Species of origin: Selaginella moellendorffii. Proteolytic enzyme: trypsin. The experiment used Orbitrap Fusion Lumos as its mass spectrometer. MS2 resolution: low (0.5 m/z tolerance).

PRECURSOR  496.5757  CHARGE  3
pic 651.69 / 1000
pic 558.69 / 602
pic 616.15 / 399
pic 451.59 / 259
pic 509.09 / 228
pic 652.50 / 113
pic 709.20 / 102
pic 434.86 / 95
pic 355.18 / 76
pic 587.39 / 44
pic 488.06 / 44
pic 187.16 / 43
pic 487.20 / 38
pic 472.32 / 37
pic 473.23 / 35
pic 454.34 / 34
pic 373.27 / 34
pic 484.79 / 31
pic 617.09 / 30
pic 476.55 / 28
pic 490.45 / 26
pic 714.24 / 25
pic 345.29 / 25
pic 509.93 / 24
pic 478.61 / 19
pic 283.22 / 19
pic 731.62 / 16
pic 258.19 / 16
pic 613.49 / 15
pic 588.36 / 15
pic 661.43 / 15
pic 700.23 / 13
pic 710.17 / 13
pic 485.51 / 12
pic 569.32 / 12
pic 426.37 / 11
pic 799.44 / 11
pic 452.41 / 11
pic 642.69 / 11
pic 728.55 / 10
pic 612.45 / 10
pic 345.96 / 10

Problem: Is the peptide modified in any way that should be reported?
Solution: No modifications to list.

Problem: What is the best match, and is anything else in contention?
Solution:
- ADADVDPDAKPFAR: 99%

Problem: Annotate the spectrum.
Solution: 651.69 y12^2, 558.69 y10^2, 616.15 y11^2, 451.59 y8^2, 509.09 y9^2, 709.20 y13^2, 434.86 y12^3, 355.18 b4-H2O, 587.39 b6, 187.16 b2, 472.32 b5, 454.34 b5-H2O, 373.27 b4, 490.45 y4, 588.36 b6 iso1, 799.44 b8

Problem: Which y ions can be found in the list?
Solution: y4, y8, y9, y10, y11, y12 and y13.

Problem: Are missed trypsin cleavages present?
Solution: Missed sites: 0.

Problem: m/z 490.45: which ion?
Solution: The annotation at m/z 490.45 is y4, which stands for the last 4 residues (PFAR), charge 1+.

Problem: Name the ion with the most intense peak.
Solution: The peak at m/z 651.69 belongs to y12^2, i.e. the last 12 residues (ADVDPDAKPFAR), charge 2+.